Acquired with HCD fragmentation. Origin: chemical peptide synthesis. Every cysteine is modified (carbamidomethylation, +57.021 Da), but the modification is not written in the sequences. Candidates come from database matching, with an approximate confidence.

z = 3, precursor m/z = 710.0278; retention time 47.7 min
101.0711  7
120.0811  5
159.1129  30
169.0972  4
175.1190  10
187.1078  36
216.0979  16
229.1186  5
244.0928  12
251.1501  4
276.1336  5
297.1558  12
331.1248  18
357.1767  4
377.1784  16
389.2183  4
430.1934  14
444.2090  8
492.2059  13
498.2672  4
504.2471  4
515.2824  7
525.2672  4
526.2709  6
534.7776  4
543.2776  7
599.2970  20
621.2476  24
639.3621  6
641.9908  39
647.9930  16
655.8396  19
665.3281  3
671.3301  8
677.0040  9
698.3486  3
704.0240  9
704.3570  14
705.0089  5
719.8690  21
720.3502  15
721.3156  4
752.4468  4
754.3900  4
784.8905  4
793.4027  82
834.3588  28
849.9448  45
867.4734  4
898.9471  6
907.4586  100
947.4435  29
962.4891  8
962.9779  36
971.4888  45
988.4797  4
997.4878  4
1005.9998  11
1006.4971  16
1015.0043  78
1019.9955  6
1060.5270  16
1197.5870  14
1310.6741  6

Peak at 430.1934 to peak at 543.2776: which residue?
gap=113.0842; residue=leucine or isoleucine (L/I); residue mass=113.0841

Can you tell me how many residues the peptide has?
Peptide length = 18 residues.

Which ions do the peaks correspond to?
ion	m/z
y1	175.1190
y3	377.1784
y4	492.2059
y5	621.2476
y7	834.3588
y8	947.4435
y9	1060.5270
y10	1197.5870
y10^2+	599.2970
y11	1310.6741
y11^2+	655.8396
y12^2+	719.8690
y13^2+	793.4027
y14^2+	849.9448
y15^2+	907.4586
y16^2+	971.4888
y16^3+	647.9930
y17^2+	1015.0043
y17^3+	677.0040
b2	187.1078
b4	430.1934
b5	543.2776
b9^2+	534.7776
y13-17^2+	784.8905
y15-17^2+	898.9471
y16-18^2+	962.4891
y16-17^2+	962.9779
y17-18^2+	1005.9998
y17-17^2+	1006.4971
b2-18	169.0972
b3-18	297.1558
b5-18	525.2672
a2	159.1129
a5	515.2824
parent-18^3+	704.0240
parent-17^3+	704.3570
int SQ	216.0979
int DL	229.1186
int QD	244.0928
int LH	251.1501
int FQ	276.1336
int SQD	331.1248
int QDL	357.1767
int LFQ	389.2183
int SQDL	444.2090
int QDLF	504.2471
imm. Q	101.0711
imm. F	120.0811

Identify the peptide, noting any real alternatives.
VSQDLFQLHILNVEDSDR
Match confidence: 99%